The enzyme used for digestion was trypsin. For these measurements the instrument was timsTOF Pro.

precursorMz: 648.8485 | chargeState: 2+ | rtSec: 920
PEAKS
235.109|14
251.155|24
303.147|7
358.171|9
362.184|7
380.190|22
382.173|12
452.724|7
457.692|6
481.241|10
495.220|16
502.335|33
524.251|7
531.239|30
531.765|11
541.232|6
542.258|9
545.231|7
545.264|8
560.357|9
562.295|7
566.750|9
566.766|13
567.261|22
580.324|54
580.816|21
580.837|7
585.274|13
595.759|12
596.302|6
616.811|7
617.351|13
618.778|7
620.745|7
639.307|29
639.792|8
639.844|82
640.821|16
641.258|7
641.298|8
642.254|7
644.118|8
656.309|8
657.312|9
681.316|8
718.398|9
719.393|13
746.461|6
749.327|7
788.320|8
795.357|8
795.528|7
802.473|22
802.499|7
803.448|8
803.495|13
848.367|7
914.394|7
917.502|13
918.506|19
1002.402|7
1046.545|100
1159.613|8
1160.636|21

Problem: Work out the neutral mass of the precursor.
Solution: 1295.682 Da, from (m/z − 1.00728) × 2.

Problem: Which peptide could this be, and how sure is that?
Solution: HLEN(deam)GKDTLLR
Confidence in the match: confident

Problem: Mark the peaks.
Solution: 251.155 (b2), 362.184 (b3-H2O), 380.190 (b3), 495.220 (b4), 502.335 (y4), 580.324 (y10 2+), 617.351 (y5), 639.844 (parent-H2O 2+), 795.357 (b7), 802.473 (y7), 917.502 (y8), 1046.545 (y9), 1159.613 (y10)

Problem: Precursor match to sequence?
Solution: Referenced to the computed m/z of 648.8490, the error is -0.7 ppm.

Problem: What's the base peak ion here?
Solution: m/z 1046.545 is labelled y9, which refers to the last 9 residues (ENGKDTLLR), charge 1+.

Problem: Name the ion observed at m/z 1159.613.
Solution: m/z 1159.613: y10, the last 10 residues (LENGKDTLLR), charge 1+.